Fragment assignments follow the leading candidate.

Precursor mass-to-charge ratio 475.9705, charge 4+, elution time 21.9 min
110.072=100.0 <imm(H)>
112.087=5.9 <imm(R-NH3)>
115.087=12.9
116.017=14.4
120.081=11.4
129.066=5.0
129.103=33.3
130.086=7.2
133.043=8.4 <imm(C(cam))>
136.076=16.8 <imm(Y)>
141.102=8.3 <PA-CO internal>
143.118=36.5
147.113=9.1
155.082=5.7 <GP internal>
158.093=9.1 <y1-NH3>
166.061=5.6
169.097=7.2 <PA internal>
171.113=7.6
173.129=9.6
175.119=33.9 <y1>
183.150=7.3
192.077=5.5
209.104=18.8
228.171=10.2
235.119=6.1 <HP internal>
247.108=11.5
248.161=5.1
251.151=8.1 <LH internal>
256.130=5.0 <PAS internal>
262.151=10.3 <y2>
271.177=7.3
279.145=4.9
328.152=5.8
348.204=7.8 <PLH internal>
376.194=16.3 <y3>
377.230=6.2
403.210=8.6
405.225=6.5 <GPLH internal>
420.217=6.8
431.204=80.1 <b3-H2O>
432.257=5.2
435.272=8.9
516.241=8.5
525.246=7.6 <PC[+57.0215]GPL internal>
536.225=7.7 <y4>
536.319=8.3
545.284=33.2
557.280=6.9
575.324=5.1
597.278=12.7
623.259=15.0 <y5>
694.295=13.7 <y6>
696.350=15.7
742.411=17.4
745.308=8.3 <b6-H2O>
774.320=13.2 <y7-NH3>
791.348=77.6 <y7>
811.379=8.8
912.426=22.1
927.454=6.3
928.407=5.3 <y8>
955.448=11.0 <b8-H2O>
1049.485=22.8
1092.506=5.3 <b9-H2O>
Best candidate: EYRPC[+57.0215]GPLHPASC[+57.0215]NSR 0.99
Bond coverage: 8 of 15
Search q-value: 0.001
Precursor neutral mass: 1899.853 Da
Probable co-eluting peptide: AVAHHTDC[+57.0215]TFIR (3+, m/z 476.57): 171.113 b2, 435.272 y3, 536.319 y4, 696.350 y5, 811.379 y6, 912.426 y7, 1049.485 y8

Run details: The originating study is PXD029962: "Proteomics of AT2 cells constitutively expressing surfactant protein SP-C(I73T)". The sample comes from Mus musculus. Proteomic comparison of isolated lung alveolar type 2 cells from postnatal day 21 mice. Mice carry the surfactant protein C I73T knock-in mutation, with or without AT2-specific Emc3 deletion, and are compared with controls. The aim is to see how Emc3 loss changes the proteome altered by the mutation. Sample conditions: strain: C57BL/6J; material: isolated lung alveolar type 2 cells; genotype: Sftpc I73T knock-in (I73T/CreERT). Proteins were cut into peptides with trypsin. Note that the data were acquired on Q Exactive HF with HCD fragmentation.